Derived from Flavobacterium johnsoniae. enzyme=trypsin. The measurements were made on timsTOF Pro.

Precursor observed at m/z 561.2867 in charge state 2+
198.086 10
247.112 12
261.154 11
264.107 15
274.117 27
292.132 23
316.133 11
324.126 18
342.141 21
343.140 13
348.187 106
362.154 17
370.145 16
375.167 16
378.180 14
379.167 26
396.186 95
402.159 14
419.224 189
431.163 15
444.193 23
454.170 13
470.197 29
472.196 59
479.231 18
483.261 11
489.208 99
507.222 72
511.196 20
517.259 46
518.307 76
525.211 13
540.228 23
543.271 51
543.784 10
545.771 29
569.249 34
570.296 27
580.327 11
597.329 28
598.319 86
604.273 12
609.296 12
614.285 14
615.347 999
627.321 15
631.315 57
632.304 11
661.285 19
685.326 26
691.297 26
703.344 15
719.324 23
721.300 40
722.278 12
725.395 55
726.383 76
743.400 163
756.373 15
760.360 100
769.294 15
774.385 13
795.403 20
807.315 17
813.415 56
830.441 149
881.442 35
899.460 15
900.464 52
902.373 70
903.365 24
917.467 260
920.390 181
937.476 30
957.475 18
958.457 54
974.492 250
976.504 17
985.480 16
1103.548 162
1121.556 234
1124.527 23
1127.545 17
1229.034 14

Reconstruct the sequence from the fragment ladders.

With m/z 561.2867 and charge 2+, the precursor has a neutral mass of 1120.559 Da.

y ions, from the C-terminus, starting at water plus a proton (19.018):
y2 261.154: +242.136 = a gap (could be E + L/I, or K + N, in either order)
y3 348.187: +87.033 = S
y4 419.224: +71.037 = A
y6 615.347: +196.123 = a gap (could be P + V, in either order)
y7 743.400: +128.053 = Q
y8 830.441: +87.041 = S
y9 917.467: +87.026 = S
y10 974.492: +57.025 = G
Step from the final y ion to the whole peptide (MH+): 147.07 = F

Starting from a proton (1.007), the b series reads from the N-terminus:
b? 292.132: +291.125 = a gap (could be Q + Y, in either order)
b? 379.167: +87.035 = S
b? 507.222: +128.055 = Q
b? 604.273: +97.051 = P
b? 703.344: +99.071 = V
b? 774.385: +71.041 = A
Gap from the last b ion to MH+ - H2O: 329.17 = residues left unassigned

What the steps support is FGSSQPVAS{242.136}; they leave the rest open.

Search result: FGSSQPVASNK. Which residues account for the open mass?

Gap 242.136 -> NK (242.138)
Whole peptide: calculated 1120.551 Da, measured 1120.559.

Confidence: almost certain, 99%
What each peak is:
261.154  y2 +NK
348.187  y3 +S
419.224  y4 +A
615.347  y6 +PV
743.400  y7 +Q
830.441  y8 +S
917.467  y9 +S
974.492  y10 +G
292.132  b3 +FGS
379.167  b4 +S
507.222  b5 +Q
604.273  b6 +P
703.344  b7 +V
774.385  b8 +A
597.329  y6-H2O
598.319  y6-NH3
725.395  y7-H2O
726.383  y7-NH3
813.415  y8-NH3
899.460  y9-H2O
957.475  y10-NH3
479.231  y10-NH3(2+)
274.117  b3-H2O
489.208  b5-H2O
685.326  b7-H2O
756.373  b8-H2O
1121.556  prec